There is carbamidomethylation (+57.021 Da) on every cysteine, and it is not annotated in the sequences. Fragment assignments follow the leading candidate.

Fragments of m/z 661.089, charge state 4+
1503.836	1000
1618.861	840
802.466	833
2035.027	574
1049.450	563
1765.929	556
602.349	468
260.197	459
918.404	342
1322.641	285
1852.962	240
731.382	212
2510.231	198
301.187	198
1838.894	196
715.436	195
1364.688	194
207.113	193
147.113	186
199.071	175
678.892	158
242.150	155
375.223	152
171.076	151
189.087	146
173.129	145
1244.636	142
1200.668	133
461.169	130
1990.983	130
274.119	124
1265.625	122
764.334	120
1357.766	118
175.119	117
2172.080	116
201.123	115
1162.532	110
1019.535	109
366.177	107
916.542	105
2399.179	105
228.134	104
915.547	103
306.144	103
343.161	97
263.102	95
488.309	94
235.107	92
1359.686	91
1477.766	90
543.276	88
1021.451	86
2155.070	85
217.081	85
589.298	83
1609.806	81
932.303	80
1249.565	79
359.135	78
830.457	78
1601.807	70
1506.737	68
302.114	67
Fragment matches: 175.12 y1 +R, 602.35 y4 +WQI, 731.38 y5 +E, 830.46 y6 +V, 1265.63 y10, 1364.69 y11 +V, 1477.77 y12 +I, 1838.89 y15 +TEM, 2035.03 y17 +PV, 2172.08 y18 +H, 242.15 b2 +LQ, 2155.07 y18-NH3, 2510.23 y21-H2O, 589.30 b5-H2O, 1359.69 b12-NH3, 366.18 int VEH
Peptide call: LQVEHPVTEMIVGQDLVEWQIR and a sodium ion in place of a proton (+21.982 Da), position not fixed by the fragments (90%)
Precursor neutral mass: 2640.327 Da

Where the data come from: Organism: Arabidopsis thaliana. The digest was prepared with trypsin. The experiment used Q Exactive HF as its mass spectrometer. Multiply charged fragments may be listed at their singly charged m/z, since the data were charge-deconvoluted.